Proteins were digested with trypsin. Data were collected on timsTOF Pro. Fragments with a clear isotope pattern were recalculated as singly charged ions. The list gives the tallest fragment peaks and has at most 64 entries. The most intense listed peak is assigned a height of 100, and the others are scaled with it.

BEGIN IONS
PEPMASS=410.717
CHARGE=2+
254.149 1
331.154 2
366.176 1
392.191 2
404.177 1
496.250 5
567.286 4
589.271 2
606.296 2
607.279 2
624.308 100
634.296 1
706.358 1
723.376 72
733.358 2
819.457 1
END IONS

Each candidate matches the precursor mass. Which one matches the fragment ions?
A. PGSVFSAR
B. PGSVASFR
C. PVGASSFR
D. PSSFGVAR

C, which is PVGASSFR.

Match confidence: high
Assigned peaks: 496.250: y4 | 567.286: y5 +A | 624.308: y6 +G | 723.376: y7 +V | 254.149: b3 +PVG | 392.191: y3-NH3 | 606.296: y6-H2O | 607.279: y6-NH3